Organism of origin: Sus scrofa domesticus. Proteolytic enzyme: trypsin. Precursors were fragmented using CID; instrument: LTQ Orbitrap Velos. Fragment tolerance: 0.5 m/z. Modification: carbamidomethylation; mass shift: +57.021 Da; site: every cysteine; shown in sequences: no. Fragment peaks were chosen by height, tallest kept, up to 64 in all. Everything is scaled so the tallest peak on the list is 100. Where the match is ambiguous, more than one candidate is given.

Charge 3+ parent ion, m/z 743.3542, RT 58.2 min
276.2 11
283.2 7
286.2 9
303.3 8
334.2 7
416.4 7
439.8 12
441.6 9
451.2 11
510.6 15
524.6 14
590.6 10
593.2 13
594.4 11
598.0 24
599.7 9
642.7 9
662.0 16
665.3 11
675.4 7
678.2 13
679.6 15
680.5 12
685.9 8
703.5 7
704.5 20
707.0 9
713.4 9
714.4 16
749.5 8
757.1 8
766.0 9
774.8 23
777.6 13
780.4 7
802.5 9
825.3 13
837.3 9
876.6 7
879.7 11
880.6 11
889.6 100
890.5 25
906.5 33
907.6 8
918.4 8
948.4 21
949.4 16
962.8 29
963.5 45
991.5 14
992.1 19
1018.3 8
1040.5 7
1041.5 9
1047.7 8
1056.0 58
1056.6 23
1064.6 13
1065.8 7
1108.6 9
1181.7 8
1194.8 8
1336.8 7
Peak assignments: 286.2 -> y3-H2O, 451.2 -> y4, 524.6 -> b9++, 598.0 -> b10++, 662.0 -> b11++, 749.5 -> b6, 802.5 -> b7-H2O, 825.3 -> b14++, 880.6 -> b15-H2O++, 889.6 -> b15++, 906.5 -> y8, 907.6 -> y8 13C, 948.4 -> b8, 949.4 -> b8 13C, 991.5 -> b17++, 1056.0 -> b18++, 1181.7 -> y10
Best candidate: SQKEFEAQVFKDPNEFGEV
Certainty: very high
Competing matches: nothing close
Modified residues: none
Chemical formula: C100H146N24O34
Theoretical neutral mass: 2227.0433 Da
Bonds covered: 9 of 18
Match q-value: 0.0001
Order not shown by the fragments: S1-E6, A7-Q8, D12-N14, F16-G17